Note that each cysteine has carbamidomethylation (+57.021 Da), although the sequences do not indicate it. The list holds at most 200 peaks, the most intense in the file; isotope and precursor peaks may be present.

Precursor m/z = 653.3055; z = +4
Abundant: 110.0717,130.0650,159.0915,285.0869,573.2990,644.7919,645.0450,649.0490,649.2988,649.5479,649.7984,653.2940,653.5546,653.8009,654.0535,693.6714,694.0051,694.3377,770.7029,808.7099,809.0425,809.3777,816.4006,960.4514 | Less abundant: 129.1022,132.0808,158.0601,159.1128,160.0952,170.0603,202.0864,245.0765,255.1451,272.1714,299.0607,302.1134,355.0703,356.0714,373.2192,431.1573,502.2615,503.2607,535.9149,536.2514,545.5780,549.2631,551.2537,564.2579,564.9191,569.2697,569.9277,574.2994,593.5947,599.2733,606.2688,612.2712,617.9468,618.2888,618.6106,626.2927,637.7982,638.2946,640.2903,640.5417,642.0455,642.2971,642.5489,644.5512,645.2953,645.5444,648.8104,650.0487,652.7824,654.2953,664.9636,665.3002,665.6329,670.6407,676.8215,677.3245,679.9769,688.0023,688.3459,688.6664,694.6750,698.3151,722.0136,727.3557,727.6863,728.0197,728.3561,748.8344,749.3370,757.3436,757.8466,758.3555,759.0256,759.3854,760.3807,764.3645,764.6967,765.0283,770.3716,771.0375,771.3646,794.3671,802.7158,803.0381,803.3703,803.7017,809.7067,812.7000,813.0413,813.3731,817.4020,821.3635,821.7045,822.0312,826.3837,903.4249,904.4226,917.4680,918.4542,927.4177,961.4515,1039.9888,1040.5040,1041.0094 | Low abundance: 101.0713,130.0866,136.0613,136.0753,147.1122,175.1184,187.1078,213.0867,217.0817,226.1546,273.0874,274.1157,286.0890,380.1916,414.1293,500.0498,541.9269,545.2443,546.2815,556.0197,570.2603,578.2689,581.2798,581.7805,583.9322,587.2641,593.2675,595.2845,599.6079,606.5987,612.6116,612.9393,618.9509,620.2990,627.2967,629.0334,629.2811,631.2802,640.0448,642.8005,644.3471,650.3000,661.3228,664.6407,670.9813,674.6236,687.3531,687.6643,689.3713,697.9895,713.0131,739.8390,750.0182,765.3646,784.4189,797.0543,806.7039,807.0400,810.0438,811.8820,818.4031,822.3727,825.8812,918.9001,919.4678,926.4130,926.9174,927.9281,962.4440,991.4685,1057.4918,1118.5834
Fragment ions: 110.07 -> Imm-H; 159.09 -> Imm-W; 160.10 -> Imm-W isotope; 175.12 -> y1; 217.08 -> int. DT; 226.15 -> int. PK; 245.08 -> int. DE; 255.15 -> y2-NH3; 272.17 -> y2; 274.12 -> a2; 302.11 -> b2; 373.22 -> y3; 380.19 -> y6++; 431.16 -> b3; 502.26 -> y4; 503.26 -> y4 isotope; 541.93 -> y15+++; 549.26 -> y10++; 569.93 -> b15+++; 570.26 -> b15+++ isotope; 573.30 -> y5; 574.30 -> y5 isotope; 617.95 -> b17+++; 626.29 -> y12++; 648.81 -> precursor-H2O++++; 649.05 -> precursor-NH3++++; 649.30 -> precursor-NH3++++ isotope; 649.55 -> precursor-NH3++++ 2nd isotope; 649.80 -> precursor-NH3++++ 3rd isotope; 661.32 -> y18+++; 676.82 -> y13++; 677.32 -> y13++ isotope; 679.98 -> b18+++; 693.67 -> y19+++; 694.01 -> y19+++ isotope; 694.34 -> y19+++ 2nd isotope; 694.68 -> y19+++ 3rd isotope; 727.36 -> y20+++; 727.69 -> y20+++ isotope; 728.02 -> y20+++ 2nd isotope; 728.36 -> y20+++ 3rd isotope; 748.83 -> b13-NH3++; 749.34 -> b13-NH3++ isotope; 757.34 -> b6; 759.39 -> y6; 770.37 -> y21+++; 770.70 -> y21+++ isotope; 771.04 -> y21+++ 2nd isotope; 808.71 -> y22+++; 809.04 -> y22+++ isotope; 809.38 -> y22+++ 2nd isotope; 809.71 -> y22+++ 3rd isotope; 812.70 -> b22+++; 813.04 -> b22+++ isotope; 813.37 -> b22+++ 2nd isotope; 816.40 -> y7; 817.40 -> y7 isotope; 818.40 -> y7 2nd isotope; 825.88 -> b14++; 903.42 -> y8; 904.42 -> y8 isotope; 926.41 -> b17++; 926.92 -> b17++ isotope; 927.42 -> y17++; 960.45 -> y9; 961.45 -> y9 isotope; 991.47 -> y18++; 1039.99 -> y19++
Sequence: WDETPKTERDTPGHGSGWAETPR
Certainty: 99%
PTMs: none; Chemical formula: C112H164N34O39; Calculated mass: 2609.1895 Da; Precursor mass error: +1.3 ppm; Bonds covered: 19 of 22; Protein's organism: Homo sapiens; Observed mass: 2609.193 Da; Residues whose order the peaks leave open: T7-E8, R9-D10, P12-G13

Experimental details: In terms of species, the sample is from Homo sapiens. Recorded for this sample: strain: HEK293T; medium: DMEM with 10% fetal calf serum and 2 mM glutamine; method: Q Exactive, HCD, label-free. Digestion: trypsin. Peptides were fragmented with HCD.